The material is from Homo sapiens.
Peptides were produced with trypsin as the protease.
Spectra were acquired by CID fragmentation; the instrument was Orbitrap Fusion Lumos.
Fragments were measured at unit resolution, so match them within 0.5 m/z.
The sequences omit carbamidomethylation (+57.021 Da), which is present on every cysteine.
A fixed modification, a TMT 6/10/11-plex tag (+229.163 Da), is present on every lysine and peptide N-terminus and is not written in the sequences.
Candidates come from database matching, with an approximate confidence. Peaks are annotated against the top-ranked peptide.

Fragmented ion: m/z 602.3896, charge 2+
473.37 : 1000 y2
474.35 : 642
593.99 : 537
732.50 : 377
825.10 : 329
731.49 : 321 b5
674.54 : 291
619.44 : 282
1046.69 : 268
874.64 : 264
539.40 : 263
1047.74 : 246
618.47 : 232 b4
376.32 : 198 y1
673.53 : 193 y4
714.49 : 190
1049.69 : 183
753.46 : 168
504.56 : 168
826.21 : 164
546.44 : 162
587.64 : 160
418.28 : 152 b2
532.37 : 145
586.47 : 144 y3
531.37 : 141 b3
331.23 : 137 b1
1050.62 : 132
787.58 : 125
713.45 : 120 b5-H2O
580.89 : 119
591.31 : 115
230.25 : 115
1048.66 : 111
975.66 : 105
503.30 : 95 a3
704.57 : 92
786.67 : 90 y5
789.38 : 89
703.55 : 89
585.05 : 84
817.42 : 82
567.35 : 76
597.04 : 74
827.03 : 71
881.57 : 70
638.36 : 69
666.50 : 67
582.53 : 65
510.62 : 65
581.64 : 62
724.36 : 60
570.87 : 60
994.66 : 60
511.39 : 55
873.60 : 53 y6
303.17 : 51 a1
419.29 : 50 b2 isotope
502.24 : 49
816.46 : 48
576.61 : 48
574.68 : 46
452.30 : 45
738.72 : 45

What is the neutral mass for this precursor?
Neutral mass: 1202.765 Da; formula: (m/z − 1.00728) × 2.

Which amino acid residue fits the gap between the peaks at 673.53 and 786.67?
Measured gap 113.14 versus residue mass 113.08: a match to leucine or isoleucine (L/I).

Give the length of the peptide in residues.
7 residues.

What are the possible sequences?
TSISIPK, probable

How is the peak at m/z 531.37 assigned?
m/z: 531.37 | Ion: b3 | Description: the first 3 residues (TSI), charge 1+

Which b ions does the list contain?
b1, b2, b3, b4 and b5.

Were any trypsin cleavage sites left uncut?
No site was missed.